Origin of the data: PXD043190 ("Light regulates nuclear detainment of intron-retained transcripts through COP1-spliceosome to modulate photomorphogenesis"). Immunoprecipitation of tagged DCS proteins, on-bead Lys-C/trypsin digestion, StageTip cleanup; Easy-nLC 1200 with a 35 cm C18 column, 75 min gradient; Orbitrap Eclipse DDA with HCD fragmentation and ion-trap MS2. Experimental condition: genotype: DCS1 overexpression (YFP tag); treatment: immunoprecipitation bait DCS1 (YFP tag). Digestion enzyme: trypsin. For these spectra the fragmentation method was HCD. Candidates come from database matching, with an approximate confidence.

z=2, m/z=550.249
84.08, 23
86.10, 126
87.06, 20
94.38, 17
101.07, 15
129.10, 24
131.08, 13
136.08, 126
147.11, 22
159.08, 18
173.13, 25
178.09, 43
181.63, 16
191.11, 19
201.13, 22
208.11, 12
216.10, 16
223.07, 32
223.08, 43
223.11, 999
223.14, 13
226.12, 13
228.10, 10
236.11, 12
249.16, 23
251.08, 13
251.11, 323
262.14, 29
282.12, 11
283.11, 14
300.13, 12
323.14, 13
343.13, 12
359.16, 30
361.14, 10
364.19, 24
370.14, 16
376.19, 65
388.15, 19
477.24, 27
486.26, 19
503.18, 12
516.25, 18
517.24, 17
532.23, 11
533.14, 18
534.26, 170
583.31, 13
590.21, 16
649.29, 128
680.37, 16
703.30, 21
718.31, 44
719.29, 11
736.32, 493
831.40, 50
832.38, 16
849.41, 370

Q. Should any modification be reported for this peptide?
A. No modification to report.

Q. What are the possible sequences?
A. SYLSDGTNDK, near certain, 99%

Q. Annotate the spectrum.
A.
147.11 y_1
262.14 y_2
376.19 y_3
477.24 y_4
534.26 y_5
649.29 y_6
736.32 y_7
849.41 y_8
251.11 b_2
364.19 b_3
129.10 y_1-18
359.16 y_3-17
516.25 y_5-18
517.24 y_5-17
718.31 y_7-18
831.40 y_8-18
832.38 y_8-17
223.11 a_2
131.08 GT-28 internal
159.08 GT internal
173.13 LS-28 internal
201.13 LS internal
216.10 TN internal
361.14 SDGT internal
388.15 DGTN internal
84.08 immonium K-17
86.10 immonium L/I
87.06 immonium N
136.08 immonium Y

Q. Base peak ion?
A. The peak at m/z 223.11 is assigned to a_2, which represents the first 2 residues (SY), charge 1+, minus CO.